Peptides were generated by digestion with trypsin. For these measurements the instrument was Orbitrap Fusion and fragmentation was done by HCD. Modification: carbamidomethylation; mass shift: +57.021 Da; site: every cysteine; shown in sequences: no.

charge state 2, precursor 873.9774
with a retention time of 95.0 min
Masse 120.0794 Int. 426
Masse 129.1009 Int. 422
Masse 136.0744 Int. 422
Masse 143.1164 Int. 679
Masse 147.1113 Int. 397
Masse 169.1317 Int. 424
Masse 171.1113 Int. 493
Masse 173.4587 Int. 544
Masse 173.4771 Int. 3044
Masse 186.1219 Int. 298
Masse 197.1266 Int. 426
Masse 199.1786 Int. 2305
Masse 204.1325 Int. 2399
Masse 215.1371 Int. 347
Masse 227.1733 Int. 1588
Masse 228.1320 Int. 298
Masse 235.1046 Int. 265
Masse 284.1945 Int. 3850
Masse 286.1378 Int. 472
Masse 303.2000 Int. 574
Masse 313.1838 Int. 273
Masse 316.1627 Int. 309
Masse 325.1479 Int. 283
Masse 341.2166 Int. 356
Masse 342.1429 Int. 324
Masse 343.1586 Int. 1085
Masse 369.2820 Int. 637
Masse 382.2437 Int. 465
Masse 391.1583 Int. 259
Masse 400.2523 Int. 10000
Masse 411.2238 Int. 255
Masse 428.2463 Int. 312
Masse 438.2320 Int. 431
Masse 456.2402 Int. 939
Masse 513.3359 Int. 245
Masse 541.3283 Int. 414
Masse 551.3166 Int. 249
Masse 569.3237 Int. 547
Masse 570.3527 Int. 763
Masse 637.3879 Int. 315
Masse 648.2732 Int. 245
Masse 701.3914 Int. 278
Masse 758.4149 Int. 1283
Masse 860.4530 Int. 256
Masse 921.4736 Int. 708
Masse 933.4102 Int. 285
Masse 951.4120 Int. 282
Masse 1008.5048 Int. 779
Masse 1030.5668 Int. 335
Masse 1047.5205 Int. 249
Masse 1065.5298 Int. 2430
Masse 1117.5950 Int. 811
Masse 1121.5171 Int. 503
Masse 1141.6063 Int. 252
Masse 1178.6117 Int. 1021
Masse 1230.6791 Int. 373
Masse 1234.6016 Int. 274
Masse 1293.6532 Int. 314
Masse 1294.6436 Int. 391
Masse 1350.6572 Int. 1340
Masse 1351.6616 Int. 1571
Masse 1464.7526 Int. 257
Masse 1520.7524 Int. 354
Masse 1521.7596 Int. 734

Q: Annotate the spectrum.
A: 129.10: y1-H2O; 136.07: imm Y; 143.12: int. LG-CO; 147.11: y1; 169.13: int. PV-CO; 171.11: int. LG; 186.12: y2-H2O; 197.13: int. PV; 199.18: a2; 204.13: y2; 227.17: b2; 228.13: int. GLG; 284.19: b3; 286.14: int. LGD; 303.20: y3; 341.22: int. LGLG; 343.16: int. GLGD; 382.24: y4-H2O; 400.25: y4; 513.34: y5; 541.33: a6; 551.32: b6-H2O; 569.32: b6; 570.35: y6; 701.39: y7; 758.41: y8; 921.47: y9; 1008.50: y10; 1047.52: y11-H2O; 1065.53: y11; 1178.61: y12; 1234.60: b13; 1350.66: y14; 1351.66: y14 isotope; 1520.75: y16

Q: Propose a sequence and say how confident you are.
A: ILGLGDLGSYGMGIPVGK (near certain, 99%)
Probable co-eluting peptide: DFQQLSAVEQELLTK/2 at m/z 874.96, with 391.16: b3; 1030.57: y9; 1117.60: y10; 1230.68: y11